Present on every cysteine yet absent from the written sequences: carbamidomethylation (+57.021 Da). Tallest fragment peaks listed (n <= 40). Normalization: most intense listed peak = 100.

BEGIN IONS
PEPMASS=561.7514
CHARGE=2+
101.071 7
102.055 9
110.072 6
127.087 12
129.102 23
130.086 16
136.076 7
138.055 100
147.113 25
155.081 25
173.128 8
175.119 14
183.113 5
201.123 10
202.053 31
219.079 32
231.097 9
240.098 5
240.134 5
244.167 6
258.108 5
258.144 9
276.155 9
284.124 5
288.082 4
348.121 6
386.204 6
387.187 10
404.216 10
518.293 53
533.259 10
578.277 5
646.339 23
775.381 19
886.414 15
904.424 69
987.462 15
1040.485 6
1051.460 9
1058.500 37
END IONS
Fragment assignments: y1 (147.113), y2 (276.155), y3 (404.216), y4 (533.259), y5 (646.339), y6 (775.381), y7 (904.424), y8 (1051.460), b2 (219.079), b3 (348.121), y1-18 (129.102), y1-17 (130.086), y2-18 (258.144), y3-18 (386.204), y3-17 (387.187), y7-18 (886.414), y8-64 (987.462), b2-64 (155.081), b3-64 (284.124), imm Q (101.071), imm E (102.055)
Possible sequences:
* AM[Oxidation]EELEQEK 0.99
Modifications: oxidation on M2
Chemical formula: C45H75N11O20S
Monoisotopic mass: 1121.4911 Da
Intensity explained: 52%
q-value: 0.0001
Protein match: Troponin I, skeletal, slow c isoform X1 (tnni1c, A0AC58HUK7)
Residues: 84-92
Precursor neutral mass: 1121.488 Da
Residues the ladder does not order: none

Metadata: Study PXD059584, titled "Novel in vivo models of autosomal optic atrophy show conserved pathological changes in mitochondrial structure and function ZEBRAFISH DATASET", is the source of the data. Sample source (organism): Danio rerio. Recorded for this sample: material: larval heads. The peptides result from digestion with trypsin. MS/MS acquired on Q Exactive. These are deconvoluted peaks, so an ion of higher charge, the precursor included, can appear at its 1+ m/z.